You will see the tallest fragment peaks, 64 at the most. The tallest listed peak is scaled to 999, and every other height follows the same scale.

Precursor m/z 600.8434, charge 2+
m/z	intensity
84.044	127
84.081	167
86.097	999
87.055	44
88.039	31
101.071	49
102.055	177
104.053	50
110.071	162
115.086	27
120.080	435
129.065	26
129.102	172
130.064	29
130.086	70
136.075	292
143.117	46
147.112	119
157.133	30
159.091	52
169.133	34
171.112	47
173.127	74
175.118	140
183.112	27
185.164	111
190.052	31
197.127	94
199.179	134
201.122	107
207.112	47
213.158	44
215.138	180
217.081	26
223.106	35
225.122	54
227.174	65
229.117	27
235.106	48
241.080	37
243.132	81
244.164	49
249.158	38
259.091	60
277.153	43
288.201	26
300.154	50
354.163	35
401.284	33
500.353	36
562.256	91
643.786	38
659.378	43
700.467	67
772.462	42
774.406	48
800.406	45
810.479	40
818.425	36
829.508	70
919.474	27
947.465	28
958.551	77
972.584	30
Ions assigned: {"175.118": "y1", "288.201": "y2", "401.284": "y3", "500.353": "y4", "700.467": "y6", "829.508": "y7", "958.551": "y8", "243.132": "b2", "800.406": "b7", "225.122": "b2-H2O", "354.163": "b3-H2O", "102.055": "a1", "215.138": "a2", "84.044": "imm(E-H2O)", "86.097": "imm(L/I)"}
Best match: ELEEVTVLLR (confidence 99%)
Formula: C53H93N13O18 | Mass error: -3.3 ppm | Intensity explained: 38% | Cleavages seen: 7 of 9 | Measured neutral mass: 1199.672 Da | Residues the ladder does not order: E1-L2, V5-T6

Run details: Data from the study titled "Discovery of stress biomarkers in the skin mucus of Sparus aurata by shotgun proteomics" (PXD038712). Material from Sparus aurata was analysed. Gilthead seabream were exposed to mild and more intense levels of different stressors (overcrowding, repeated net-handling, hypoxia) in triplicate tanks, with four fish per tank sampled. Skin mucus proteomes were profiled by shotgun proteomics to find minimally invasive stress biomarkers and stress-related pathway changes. Sample details: material: skin mucus; treatment: hypoxia. enzyme=trypsin. Spectra from Q Exactive.